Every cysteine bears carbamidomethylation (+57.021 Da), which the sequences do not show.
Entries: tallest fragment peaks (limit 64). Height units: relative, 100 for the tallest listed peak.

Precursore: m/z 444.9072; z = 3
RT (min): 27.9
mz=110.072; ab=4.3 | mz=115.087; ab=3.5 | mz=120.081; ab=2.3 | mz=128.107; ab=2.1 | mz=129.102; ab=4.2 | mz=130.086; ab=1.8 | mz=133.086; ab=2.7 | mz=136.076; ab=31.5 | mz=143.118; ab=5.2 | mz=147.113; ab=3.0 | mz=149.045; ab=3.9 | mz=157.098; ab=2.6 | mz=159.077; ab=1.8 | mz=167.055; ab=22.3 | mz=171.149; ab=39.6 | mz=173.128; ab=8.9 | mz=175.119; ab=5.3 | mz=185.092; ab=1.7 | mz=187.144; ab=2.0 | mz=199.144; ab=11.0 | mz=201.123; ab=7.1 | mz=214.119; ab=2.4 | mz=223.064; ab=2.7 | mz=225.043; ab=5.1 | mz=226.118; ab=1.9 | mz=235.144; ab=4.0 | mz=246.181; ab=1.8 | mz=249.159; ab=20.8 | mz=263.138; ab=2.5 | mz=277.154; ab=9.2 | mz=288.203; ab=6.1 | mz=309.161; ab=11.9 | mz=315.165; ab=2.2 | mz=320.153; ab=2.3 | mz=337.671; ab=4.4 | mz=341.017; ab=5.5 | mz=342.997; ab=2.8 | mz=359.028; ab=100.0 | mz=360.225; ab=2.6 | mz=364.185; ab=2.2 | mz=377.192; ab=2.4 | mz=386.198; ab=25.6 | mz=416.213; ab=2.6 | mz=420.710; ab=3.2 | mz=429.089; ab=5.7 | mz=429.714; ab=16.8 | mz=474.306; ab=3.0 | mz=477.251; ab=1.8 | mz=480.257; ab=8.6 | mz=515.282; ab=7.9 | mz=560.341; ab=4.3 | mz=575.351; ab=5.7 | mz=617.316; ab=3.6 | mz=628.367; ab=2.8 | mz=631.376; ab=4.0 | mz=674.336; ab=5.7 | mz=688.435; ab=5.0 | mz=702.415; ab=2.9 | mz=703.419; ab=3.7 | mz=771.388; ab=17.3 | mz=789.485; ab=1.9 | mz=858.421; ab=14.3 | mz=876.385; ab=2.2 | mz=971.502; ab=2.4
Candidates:
- VVYLSPGHGFTR (confidence 0.99)
Elemental formula: C62H93N17O16
Error: +0.9 ppm
Intensity explained: 53%
Source protein: N-acetylmuramoyl-L-alanine amidase (MXAN_2814, Q1D8J2)
Labelled peaks:
ion	m/z
imm. H	110.07
imm. F	120.08
imm. Y	136.08
internal SP-CO	157.10
a2	171.15
internal LS-CO	173.13
y1	175.12
internal SP	185.09
b2	199.14
internal LS	201.12
internal VY-CO	235.14
internal YL-CO	249.16
internal VY	263.14
internal YL	277.15
y5²⁺	309.16
y6²⁺	337.67
internal YLS	364.19
y7-H2O²⁺	377.19
y7²⁺	386.20
y8-H2O²⁺	420.71
y8²⁺	429.71
y9-H2O²⁺	477.25
y4	480.26
y5	617.32
y6	674.34
y7	771.39
y8	858.42
y9	971.50
Probably mixed in: KSAEVLAASLNVK, charge 3, m/z 443.93; its peaks: y1 147.11, y2 246.18, y3 360.23, b4 416.21, b5 515.28, y5 560.34, b6 628.37, y6 631.38, y7 702.42

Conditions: The sample under study is from Myxococcus xanthus DK 1622. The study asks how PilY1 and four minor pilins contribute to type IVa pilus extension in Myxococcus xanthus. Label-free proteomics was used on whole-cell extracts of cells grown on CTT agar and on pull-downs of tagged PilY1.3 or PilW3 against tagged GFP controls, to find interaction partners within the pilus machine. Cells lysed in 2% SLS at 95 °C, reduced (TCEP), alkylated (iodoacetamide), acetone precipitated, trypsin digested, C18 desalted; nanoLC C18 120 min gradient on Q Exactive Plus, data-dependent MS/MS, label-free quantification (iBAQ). The peptides result from digestion with trypsin.